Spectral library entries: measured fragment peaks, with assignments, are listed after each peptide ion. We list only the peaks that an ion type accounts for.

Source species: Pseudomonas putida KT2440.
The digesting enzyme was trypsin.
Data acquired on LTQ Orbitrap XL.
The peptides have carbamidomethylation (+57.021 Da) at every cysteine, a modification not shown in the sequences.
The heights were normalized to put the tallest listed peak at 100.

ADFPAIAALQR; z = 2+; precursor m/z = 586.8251
84.0450=6% [imm. Q-NH3]
86.0970=85% [imm. L/I]
120.0810=100% [imm. F]
141.1026=6% [int(PA-CO)]
169.0974=28% [int(PA)]
175.1185=18% [y1]
187.0717=6% [b2]
420.2600=32% [y8²⁺]
487.3001=11% [y4]
493.7939=3% [y9²⁺]
558.3354=38% [y5]
671.4210=23% [y6]
742.4586=26% [y7]
839.5078=51% [y8]
Reliability: near certain, 99%

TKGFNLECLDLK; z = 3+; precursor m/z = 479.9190
102.0554=9% [imm. E]
120.0810=100% [imm. F]
129.1024=22% [y1-H2O]
147.1128=9% [y1]
260.1965=18% [y2]
375.2218=4% [y3]
389.1490=8% [int(CLD)]
531.2540=4% [b5-NH3]
548.2806=7% [b5]
648.3380=24% [y5]
777.3816=7% [y6]
Reliability: near certain, 99%

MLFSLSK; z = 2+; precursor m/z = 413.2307
84.0812=10% [imm. K-NH3]
86.0967=100% [imm. L/I]
104.0529=48% [imm. M]
120.0807=19% [imm. F]
129.1021=19% [y1-H2O]
147.1127=2% [y1]
217.1362=64% [a2]
234.1444=13% [y2]
245.1306=5% [b2]
434.2590=7% [y4]
581.3273=35% [y5]
694.4068=12% [y6]
Reliability: very likely, 95%